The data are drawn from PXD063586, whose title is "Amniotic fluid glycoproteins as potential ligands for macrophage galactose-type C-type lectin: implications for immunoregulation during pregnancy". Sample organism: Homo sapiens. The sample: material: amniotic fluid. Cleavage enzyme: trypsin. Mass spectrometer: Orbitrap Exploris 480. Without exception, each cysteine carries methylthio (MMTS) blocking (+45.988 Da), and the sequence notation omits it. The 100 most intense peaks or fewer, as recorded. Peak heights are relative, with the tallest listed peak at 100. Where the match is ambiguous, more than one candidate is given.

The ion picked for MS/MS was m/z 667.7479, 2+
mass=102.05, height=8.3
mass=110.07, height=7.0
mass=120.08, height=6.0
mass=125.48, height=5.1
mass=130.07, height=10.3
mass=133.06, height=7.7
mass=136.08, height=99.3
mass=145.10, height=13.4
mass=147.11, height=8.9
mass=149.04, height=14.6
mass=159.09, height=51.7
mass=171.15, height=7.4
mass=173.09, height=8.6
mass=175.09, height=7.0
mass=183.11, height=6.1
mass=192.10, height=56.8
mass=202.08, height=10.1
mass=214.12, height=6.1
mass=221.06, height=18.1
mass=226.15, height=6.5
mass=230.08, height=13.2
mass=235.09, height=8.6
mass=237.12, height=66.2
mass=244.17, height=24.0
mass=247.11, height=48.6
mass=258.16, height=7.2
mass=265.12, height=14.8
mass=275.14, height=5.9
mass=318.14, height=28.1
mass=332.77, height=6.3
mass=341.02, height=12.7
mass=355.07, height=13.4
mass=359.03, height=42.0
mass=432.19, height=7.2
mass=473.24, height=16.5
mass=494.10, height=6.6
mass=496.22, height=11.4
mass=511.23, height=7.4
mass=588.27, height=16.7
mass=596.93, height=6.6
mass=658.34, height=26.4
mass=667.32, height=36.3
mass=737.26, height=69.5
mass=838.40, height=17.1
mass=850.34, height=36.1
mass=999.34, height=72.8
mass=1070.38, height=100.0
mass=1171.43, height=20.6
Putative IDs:
1) YTACLCDDNPK, confident, 99%
Modifications: only the fixed ones | Error: +0.1 ppm | Share of listed intensity explained: 60% | Backbone bonds with an ion: 9 of 10 | Protein match: Prolactin-inducible protein (PIP, P12273) | Location: 86-96 | Precursor neutral mass: 1333.481 Da | Order taken from the database: D8-N9
Labelled peaks: 147.11 y(1) | 244.17 y(2) | 473.24 y(4) | 588.27 y(5) | 737.26 y(6) | 850.34 y(7) | 999.34 y(8) | 1070.38 y(9) | 1171.43 y(10) | 265.12 b(2) | 226.15 y(2)-H2O | 247.11 b(2)-H2O | 318.14 b(3)-H2O | 237.12 a(2) | 145.10 internal TA-CO | 173.09 internal TA | 494.10 internal CDDN | 136.08 Imm-Y